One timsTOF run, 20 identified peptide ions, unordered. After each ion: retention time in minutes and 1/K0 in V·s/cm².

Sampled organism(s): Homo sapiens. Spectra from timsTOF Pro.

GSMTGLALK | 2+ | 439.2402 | 38.3 min | 0.790
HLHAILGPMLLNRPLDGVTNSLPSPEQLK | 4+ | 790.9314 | 80.4 min | 0.961
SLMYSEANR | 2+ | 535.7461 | 29.1 min | 0.858
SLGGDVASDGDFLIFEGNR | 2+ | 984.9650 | 82.1 min | 1.137
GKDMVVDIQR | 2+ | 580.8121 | 32.0 min | 0.892
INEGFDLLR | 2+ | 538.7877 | 61.4 min | 0.879
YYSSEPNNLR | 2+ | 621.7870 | 28.2 min | 0.922
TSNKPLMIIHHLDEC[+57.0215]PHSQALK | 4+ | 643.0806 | 41.7 min | 0.910
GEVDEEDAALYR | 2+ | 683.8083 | 40.8 min | 0.937
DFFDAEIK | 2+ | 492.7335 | 61.6 min | 0.834
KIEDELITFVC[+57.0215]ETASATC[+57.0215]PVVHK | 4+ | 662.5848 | 87.4 min | 0.905
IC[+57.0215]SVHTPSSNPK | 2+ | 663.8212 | 19.4 min | 0.978
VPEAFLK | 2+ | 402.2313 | 39.8 min | 0.785
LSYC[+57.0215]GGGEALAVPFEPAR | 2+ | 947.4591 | 70.2 min | 1.105
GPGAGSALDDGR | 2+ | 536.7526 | 22.5 min | 0.851
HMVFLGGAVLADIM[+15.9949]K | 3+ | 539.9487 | 74.6 min | 0.872
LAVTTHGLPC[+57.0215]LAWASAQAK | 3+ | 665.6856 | 67.1 min | 0.963
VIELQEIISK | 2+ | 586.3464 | 66.0 min | 0.910
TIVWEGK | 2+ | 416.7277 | 34.6 min | 0.774
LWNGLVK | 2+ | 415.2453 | 47.6 min | 0.781